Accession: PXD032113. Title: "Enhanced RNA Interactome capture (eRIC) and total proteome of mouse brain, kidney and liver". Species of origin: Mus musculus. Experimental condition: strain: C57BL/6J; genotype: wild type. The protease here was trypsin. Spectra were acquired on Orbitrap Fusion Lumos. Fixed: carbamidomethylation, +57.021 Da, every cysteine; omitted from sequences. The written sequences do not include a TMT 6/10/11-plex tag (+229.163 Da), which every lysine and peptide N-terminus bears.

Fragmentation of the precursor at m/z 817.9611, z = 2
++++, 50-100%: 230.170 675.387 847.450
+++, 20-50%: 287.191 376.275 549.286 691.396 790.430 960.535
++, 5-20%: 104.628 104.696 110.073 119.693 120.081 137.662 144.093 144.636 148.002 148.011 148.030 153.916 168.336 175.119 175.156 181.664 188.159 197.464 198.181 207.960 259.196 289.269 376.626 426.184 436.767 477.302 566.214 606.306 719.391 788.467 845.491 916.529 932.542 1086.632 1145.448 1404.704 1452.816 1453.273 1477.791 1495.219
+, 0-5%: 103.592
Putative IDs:
* GFDGLAGLP[Oxidation]GEK	medium, 70%
Labelled peaks: 230.170 is tag ion, 675.387 is y4, 847.450 is b7, 549.286 is b3, 376.275 is y1, 287.191 is b1, 691.396 is a5, 790.430 is b6, 960.535 is b8, 719.391 is b5, 606.306 is b4, 1086.632 is y9, 845.491 is y6, 932.542 is a8, 788.467 is y5, 916.529 is y7, 259.196 is a1, 120.081 is immonium F